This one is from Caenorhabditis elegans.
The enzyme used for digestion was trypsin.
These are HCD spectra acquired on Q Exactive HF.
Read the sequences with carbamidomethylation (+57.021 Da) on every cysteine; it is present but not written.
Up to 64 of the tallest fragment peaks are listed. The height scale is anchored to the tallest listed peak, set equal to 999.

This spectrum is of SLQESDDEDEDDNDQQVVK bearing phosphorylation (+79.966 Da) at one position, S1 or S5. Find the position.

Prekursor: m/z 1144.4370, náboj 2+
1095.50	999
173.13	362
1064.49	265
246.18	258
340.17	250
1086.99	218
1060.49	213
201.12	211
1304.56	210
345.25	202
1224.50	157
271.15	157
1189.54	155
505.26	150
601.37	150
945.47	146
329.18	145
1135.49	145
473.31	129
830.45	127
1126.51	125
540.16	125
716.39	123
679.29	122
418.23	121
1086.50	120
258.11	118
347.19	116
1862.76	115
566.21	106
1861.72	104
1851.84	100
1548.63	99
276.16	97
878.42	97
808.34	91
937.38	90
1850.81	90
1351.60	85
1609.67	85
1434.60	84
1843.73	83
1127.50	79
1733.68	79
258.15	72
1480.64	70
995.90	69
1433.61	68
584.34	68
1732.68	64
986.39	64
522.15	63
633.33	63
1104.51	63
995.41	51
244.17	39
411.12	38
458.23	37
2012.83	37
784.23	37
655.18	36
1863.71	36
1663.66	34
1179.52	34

Result: site S5, SLQES(+79.97)DDEDEDDNDQQVVK. The modification must be on S5, not on S1, to fit b2 at 201.12, b3 at 329.18 and b4 at 458.23.

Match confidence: 0.99
Peak assignments:
173.13 a2
201.12 b2
246.18 y2
329.18 b3
345.25 y3
458.23 b4
473.31 y4
584.34 y5-NH3
601.37 y5
716.39 y6
945.47 y8
1060.49 y9
1189.54 y10
1304.56 y11
1433.61 y12
1548.63 y13
1663.66 y14
1732.68 y15-H3PO4
1733.68 y15-H3PO4 M+1
1861.72 y16-H3PO4